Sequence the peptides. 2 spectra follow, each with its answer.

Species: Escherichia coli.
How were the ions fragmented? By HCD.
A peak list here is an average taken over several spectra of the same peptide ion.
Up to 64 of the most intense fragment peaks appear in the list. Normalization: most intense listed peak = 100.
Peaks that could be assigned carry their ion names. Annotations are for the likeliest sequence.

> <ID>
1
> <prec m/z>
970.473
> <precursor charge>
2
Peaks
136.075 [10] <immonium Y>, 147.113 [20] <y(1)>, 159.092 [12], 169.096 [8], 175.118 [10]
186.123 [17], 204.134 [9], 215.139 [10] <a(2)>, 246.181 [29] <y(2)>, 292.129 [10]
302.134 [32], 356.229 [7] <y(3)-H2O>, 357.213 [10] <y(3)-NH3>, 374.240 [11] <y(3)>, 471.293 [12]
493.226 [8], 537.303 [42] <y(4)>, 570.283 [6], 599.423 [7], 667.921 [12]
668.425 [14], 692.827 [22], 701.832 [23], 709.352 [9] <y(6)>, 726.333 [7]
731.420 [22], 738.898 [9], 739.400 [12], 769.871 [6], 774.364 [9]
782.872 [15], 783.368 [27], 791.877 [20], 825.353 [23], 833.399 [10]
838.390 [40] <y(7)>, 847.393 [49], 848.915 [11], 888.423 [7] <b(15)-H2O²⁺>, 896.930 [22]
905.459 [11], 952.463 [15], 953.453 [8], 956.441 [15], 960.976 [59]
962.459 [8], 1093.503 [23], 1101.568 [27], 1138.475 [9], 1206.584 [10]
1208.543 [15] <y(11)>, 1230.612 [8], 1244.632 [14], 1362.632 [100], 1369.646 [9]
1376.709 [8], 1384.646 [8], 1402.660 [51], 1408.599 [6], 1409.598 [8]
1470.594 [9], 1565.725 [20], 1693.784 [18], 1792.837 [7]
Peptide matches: {"EIK[Carboxymethyl]FRPGTDEGDYQVK": 0.99}
Mods: carboxymethylation on K3; Chemical formula: C85H130N22O30; Cleavages seen: 7 of 15; From protein: Translation initiation factor IF-3 (infC, P0A707); Order taken from the database: E1-R5, P6-D9, G11-D12

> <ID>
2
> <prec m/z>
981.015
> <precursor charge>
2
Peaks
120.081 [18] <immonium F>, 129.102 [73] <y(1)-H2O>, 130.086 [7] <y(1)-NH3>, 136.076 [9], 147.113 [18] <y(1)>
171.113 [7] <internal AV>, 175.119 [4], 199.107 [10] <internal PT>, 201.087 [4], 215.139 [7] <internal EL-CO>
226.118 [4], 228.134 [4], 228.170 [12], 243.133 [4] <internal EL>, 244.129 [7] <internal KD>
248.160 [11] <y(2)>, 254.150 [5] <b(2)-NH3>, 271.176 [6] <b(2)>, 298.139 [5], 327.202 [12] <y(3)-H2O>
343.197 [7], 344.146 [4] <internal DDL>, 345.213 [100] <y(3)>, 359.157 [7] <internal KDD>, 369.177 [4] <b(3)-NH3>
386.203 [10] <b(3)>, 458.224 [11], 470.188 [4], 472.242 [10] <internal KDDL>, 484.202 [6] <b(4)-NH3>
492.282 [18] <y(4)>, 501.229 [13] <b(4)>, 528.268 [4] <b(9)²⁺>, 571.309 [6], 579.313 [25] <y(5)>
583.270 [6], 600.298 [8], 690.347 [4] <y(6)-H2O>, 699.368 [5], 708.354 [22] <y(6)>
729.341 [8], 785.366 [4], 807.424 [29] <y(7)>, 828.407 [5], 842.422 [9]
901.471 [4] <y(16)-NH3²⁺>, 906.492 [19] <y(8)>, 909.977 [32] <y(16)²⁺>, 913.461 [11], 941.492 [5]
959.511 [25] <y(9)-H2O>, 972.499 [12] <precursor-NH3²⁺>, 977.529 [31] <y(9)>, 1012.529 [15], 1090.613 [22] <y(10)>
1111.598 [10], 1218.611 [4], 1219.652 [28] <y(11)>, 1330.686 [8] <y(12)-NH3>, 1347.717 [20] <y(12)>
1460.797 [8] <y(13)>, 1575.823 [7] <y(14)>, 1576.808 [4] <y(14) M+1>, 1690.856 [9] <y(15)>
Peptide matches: {"[Carbamyl]-VKDDLQELAVVESFPTK": 0.95}
Mods: carbamylation on the N-terminus; Chemical formula: C87H141N21O30; Cleavages seen: 16 of 16; From protein: Translation initiation factor IF-3 (infC, P0A707); Order taken from the database: none